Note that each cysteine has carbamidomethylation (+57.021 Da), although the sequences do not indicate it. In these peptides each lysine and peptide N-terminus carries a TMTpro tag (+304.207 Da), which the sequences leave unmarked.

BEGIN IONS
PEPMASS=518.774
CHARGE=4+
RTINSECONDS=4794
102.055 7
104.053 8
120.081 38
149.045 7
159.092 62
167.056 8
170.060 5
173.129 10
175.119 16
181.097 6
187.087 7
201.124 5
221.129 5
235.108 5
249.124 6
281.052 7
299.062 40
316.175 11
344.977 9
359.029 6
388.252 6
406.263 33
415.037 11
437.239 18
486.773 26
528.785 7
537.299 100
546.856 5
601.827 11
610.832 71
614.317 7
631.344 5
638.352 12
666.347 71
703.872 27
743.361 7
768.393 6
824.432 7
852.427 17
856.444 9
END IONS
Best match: TMEWFTVLEHYRR, 99%
Molecular formula: C89[13C]7H143N23[15N]2O24S; Share of listed intensity explained: 83%; Precursor neutral mass: 2071.067 Da
Matched peaks: 102.055: imm E, 104.053: imm M, 120.081: imm F, 159.092: imm W, 173.129: int(TV-CO), 175.119: y1, 201.124: int(TV), 221.129: int(FT-CO), 249.124: int(FT), 316.175: y4++, 406.263: b1, 437.239: y6++, 486.773: y7++, 528.785: y8-NH3++, 537.299: b2, 601.827: y9-H2O++, 610.832: y9++, 614.317: y4-NH3, 631.344: y4, 638.352: a3, 666.347: b3, 703.872: y10++, 743.361: y5-NH3, 768.393: y11++, 824.432: a4, 852.427: b4, 856.444: y6-NH3

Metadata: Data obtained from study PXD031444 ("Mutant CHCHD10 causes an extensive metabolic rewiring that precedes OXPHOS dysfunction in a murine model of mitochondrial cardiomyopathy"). Organism: Mus musculus. Sample conditions: material: heart. Proteins were cut into peptides with trypsin. Acquired on Orbitrap Fusion Lumos with HCD.